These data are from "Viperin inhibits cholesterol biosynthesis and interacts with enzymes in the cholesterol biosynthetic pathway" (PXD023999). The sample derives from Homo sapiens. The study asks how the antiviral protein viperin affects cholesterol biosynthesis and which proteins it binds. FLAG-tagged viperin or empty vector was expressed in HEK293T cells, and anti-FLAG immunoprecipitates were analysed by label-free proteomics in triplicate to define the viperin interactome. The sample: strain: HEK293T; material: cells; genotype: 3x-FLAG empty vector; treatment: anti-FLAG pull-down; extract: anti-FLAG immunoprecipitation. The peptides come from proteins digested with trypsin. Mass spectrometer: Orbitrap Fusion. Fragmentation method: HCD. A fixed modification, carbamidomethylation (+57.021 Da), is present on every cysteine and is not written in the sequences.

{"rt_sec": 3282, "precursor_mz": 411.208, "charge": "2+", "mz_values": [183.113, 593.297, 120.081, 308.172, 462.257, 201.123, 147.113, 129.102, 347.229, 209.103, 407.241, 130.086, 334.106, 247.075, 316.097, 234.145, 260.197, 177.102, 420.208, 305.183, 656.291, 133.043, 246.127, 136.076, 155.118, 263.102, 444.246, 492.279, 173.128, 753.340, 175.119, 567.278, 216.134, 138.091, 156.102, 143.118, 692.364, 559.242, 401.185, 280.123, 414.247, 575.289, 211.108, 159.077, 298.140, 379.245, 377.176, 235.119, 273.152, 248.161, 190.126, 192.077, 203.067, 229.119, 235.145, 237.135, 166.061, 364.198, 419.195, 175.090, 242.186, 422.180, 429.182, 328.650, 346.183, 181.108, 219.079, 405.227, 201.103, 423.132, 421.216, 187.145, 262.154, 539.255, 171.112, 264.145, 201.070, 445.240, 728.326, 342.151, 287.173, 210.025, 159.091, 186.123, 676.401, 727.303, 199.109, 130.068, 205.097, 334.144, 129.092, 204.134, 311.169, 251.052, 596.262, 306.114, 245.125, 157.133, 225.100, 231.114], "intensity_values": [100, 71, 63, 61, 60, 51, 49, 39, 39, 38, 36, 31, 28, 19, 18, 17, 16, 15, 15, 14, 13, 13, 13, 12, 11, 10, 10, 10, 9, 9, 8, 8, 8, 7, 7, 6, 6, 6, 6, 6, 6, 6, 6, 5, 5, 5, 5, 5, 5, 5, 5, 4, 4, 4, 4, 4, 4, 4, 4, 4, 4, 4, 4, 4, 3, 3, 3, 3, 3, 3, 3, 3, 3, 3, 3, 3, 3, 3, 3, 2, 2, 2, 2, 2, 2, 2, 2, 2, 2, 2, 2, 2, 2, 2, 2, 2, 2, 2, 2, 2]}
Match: EVMDSLK (very strong, 99%)
PTMs: none; Formula: C34H60N8O13S; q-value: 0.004; Source protein: Structural maintenance of chromosomes protein 4 (SMC4, Q9NTJ3); Protein's organism: Homo sapiens; Observed mass: 820.401 Da; Order not shown by the fragments: none
Fragment assignments:
593.30: y5
462.26: y4
201.12: a2
147.11: y1
129.10: y1-H2O
347.23: y3
130.09: y1-NH3
334.11: int MDS
316.10: int MDS-H2O
260.20: y2
444.25: y4-H2O
692.36: y6
575.29: y5-H2O
211.11: b2-H2O
229.12: b2
242.19: y2-H2O
342.15: b3-H2O
Apparently also in the isolation window: AHVVPCFDASK, 3+, precursor 410.87. Ions: b2 209.10, y2 234.15, y3 305.18, b3 308.17, b4 407.24, y4 420.21, y5 567.28